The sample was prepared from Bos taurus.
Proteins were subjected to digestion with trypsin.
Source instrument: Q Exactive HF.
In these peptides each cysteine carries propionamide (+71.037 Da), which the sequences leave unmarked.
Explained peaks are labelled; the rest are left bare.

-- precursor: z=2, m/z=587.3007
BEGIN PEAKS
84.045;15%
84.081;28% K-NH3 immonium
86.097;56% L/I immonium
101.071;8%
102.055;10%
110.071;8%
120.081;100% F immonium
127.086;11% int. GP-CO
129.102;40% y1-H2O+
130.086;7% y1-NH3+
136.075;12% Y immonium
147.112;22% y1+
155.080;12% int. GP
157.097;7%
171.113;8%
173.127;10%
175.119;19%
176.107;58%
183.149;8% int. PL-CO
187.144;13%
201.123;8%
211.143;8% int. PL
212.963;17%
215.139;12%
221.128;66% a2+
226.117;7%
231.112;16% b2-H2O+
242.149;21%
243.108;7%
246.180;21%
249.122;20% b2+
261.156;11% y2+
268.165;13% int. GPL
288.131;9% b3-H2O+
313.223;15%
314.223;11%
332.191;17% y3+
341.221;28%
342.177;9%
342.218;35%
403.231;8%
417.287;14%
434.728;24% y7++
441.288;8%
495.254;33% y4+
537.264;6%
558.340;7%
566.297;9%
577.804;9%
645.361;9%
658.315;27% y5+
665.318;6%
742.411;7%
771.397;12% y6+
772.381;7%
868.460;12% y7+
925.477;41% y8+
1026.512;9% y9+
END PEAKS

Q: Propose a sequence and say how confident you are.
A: FTGPLYYANK
Match probability: 0.99
Not ruled out: none in contention

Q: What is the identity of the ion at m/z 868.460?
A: The peak at m/z 868.460 is y7+: the last 7 residues (PLYYANK), charge 1+.